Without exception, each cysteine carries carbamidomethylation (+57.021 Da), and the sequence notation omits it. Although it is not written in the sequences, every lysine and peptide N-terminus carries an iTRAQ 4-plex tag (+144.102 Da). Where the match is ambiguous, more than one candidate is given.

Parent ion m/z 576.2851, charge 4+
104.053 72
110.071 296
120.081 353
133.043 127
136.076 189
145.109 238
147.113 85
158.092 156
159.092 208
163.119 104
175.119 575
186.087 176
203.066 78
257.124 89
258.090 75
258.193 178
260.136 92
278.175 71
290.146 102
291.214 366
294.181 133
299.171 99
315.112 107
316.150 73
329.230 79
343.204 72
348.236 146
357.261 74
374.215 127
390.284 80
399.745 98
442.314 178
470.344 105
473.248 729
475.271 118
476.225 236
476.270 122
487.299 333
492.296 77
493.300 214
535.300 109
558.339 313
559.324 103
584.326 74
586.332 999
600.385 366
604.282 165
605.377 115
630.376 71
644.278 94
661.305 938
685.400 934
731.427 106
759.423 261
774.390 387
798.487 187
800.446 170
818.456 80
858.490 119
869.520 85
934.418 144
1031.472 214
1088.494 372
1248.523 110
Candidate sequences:
1. DVGGIVLANACGPCIGQWDR, 0.99
Monoisotopic mass: 2301.1116 Da
Precursor mass error: -0.1 ppm
Bond coverage: 16 of 19
Species: Mus musculus
Interpreted peaks: y(1) +R at 175.119, y(2) +D at 290.146, y(3) +W at 476.225, y(4) +Q at 604.282, y(5) +G at 661.305, y(6) +I at 774.390, y(7) +C at 934.418, y(8) +P at 1031.472, y(9) +G at 1088.494, y(10) +C at 1248.523, b(1) +D at 260.136, b(4) +VGG at 473.248, b(5) +I at 586.332, b(6) +V at 685.400, b(7) +L at 798.487, b(8) +A at 869.520, y(1)-NH3 at 158.092, y(5)-NH3 at 644.278, a(5) at 558.339, int(AN) at 186.087, int(ANA) at 257.124, int(PC) at 258.090, int(LAN) at 299.171, int(CGP) at 315.112, imm C(cam) at 133.043, imm W at 159.092, whole tag at 145.109

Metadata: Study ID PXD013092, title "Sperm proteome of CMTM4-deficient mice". Sample species: Mus musculus. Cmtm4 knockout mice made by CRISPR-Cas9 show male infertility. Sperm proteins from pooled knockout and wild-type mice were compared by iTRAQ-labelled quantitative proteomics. Conditions of this sample: material: sperm; itraq mix: Cmtm4 knockout and wild type. enzyme=trypsin. The peptides were measured on Q Exactive.